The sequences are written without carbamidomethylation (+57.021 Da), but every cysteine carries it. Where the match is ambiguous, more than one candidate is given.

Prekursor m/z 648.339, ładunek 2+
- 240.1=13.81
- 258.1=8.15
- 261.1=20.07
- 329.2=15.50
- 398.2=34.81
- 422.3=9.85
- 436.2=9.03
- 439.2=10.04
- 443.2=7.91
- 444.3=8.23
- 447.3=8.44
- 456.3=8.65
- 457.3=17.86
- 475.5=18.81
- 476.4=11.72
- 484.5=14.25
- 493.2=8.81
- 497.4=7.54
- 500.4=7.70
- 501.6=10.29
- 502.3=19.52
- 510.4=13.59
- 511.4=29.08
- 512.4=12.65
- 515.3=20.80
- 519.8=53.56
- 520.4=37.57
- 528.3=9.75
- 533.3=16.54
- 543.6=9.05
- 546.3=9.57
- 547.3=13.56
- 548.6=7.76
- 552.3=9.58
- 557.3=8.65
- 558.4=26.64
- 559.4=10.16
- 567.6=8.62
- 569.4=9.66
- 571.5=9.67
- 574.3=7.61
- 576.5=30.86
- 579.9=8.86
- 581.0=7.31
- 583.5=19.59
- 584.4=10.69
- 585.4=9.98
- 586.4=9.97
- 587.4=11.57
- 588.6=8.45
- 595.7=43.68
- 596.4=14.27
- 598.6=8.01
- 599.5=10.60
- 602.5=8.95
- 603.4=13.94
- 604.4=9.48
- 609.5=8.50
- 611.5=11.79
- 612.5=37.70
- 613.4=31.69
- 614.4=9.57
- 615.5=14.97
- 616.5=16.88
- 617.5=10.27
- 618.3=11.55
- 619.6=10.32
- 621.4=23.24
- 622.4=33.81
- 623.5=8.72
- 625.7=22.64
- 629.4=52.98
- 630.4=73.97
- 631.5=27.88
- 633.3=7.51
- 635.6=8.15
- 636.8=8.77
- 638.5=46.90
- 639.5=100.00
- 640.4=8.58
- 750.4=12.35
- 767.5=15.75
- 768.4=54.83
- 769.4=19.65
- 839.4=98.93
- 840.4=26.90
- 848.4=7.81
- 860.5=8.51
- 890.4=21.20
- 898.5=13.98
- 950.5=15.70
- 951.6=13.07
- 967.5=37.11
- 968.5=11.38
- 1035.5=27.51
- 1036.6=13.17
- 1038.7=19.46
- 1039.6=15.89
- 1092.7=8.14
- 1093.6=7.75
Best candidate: unknown

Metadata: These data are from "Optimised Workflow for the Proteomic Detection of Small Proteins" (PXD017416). The sample was prepared from Bacillus subtilis subsp. subtilis str. 168. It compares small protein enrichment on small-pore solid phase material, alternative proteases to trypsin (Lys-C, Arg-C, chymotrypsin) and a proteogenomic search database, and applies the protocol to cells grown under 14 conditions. Conditions of this sample: strain: 168 trp+; material: cells (intracellular proteins); extract: Lys-C digest; method: LTQ Orbitrap Elite, CID. The protease used was trypsin. Ions fragmented via CID. The fragment scans are low resolution (about ±0.5 m/z).